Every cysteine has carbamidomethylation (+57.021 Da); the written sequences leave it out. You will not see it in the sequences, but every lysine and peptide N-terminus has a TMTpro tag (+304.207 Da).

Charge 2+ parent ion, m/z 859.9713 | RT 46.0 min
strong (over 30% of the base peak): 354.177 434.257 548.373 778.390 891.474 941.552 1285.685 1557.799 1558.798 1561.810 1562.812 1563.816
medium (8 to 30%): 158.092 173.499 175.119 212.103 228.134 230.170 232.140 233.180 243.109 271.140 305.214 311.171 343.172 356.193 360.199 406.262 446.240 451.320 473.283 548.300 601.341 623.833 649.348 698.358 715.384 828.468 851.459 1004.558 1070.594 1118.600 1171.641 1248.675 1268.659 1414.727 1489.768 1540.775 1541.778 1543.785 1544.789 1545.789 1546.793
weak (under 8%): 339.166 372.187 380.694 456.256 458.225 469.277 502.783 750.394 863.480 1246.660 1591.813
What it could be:
  ENTEIINQLQGR (confidence 99%)
Precursor mass error: -0.2 ppm | Explained intensity: 47% | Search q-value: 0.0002 | Observed mass: 1717.928 Da | Order taken from the database: none
What each peak is: y1-NH3+ 158.09; y1+ 175.12; internal IN 228.13; y2+ 232.14; internal NQ 243.11; whole tag 305.21; y3-NH3+ 343.17; internal INQ 356.19; y3+ 360.20; a1+ 406.26; b1+ 434.26; y4-NH3+ 456.26; internal NTEI 458.23; internal IINQ 469.28; y4+ 473.28; b2+ 548.30; y5+ 601.34; b3+ 649.35; y6-NH3+ 698.36; y6+ 715.38; a4+ 750.39; b4+ 778.39; y7+ 828.47; precursor-NH3++ 851.46; a5+ 863.48; b5+ 891.47; y8+ 941.55; b6+ 1004.56; y9+ 1070.59; b7+ 1118.60; y10+ 1171.64; b8+ 1246.66; y11-NH3+ 1268.66; y11+ 1285.69

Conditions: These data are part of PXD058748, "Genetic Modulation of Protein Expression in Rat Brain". Sample from Rattus norvegicus. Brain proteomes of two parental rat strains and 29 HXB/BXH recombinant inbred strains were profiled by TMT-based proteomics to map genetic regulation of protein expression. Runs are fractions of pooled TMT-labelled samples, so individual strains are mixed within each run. Recorded for this sample: material: whole brain. The protease used was trypsin. Precursors were fragmented using HCD; instrument: Orbitrap Fusion.